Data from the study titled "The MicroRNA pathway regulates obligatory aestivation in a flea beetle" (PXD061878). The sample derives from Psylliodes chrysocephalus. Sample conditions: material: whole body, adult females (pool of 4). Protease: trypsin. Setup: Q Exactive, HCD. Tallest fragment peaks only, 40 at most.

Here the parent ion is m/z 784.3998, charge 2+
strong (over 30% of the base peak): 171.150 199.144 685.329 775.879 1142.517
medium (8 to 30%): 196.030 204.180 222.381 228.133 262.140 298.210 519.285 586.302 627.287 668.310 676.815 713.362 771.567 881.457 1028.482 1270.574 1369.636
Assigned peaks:
262.140  y2 +DK
519.285  y4 +KE
713.362  y6 +GH
1028.482  y8 +WE
1142.517  y9 +N
1270.574  y10 +Q
1369.636  y11 +V
685.329  y11^2+
199.144  b2 +VV
298.210  b3 +V
627.287  y10-NH3^2+
676.815  y11-NH3^2+
171.150  a2
775.879  parent-NH3^2+
228.133  VQ internal
Peptide: VVVQNWEGHKEDK (0.99)
Mods: none; Molecular formula: C69H106N20O22; Theoretical neutral mass: 1566.7791 Da; Explained intensity: 86%; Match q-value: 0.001; Protein: 1,4-alpha-glucan branching enzyme (PSYICH_LOCUS12677, A0A9P0GJT3); Residues: 134-146; Stretches of unproven order: W6-E7, G8-H9, K10-E11, D12-K13